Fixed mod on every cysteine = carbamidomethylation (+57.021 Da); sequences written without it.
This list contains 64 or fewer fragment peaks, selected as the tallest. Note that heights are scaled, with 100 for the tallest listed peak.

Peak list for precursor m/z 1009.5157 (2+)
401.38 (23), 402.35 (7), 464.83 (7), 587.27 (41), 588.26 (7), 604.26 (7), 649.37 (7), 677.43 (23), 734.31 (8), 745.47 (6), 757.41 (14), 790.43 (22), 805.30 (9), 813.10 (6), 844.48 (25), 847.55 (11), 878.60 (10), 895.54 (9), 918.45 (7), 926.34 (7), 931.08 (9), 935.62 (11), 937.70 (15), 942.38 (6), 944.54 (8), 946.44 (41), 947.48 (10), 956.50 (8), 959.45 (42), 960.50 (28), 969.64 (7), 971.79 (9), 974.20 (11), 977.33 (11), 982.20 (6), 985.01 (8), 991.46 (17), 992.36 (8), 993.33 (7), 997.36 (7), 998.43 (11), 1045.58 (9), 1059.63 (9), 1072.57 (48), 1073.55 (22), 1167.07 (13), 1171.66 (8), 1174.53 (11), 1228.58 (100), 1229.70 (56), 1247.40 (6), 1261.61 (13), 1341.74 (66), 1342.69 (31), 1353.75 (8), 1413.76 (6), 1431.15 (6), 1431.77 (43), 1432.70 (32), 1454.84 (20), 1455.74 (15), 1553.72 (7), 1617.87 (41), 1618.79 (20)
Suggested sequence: YGEDVIIGVLDSGIWPER
ID confidence: 99%
Modified residues: none; Calculated monoisotopic mass: 2017.0157 Da; Error: +0.6 ppm; Share of listed intensity explained: 76%; Bonds covered: 10 of 17; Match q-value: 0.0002; From protein: Uncharacterized protein (KP509_09G033200, A0A8T2U6D4); Position in protein: 141-158; Taxon: Ceratopteris richardii; Observed mass: 2017.017 Da; Order not fixed by the main ion series: Y1-V5, G13-I14, P16-R18
Labelled peaks: y3 (401.38); y3 iso1 (402.35); y4 (587.27); y4 iso1 (588.26); a6 (649.37); b6 (677.43); y6 (757.41); b7 (790.43); y7 (844.48); b8 (847.55); a9 (918.45); y8-NH3 (942.38); b9 (946.44); b9 iso1 (947.48); y8 (959.45); y8 iso1 (960.50); b10 (1059.63); y9 (1072.57); y9 iso1 (1073.55); y10 (1171.66); b11 (1174.53); y11 (1228.58); y11 iso1 (1229.70); b12 (1261.61); y12 (1341.74); y12 iso1 (1342.69); b14-H2O (1413.76); b14 (1431.77); b14 iso1 (1432.70); y13 (1454.84); y13 iso1 (1455.74); b15 (1617.87); b15 iso1 (1618.79)

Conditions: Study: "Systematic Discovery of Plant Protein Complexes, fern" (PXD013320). This one is from Ceratopteris richardii. Experimental condition: run type: fraction series; material: frond extract; extract: native extract, size exclusion chromatography. The proteins had been digested by trypsin. The data come from Orbitrap Fusion. Fragment m/z values are accurate only to about 0.5.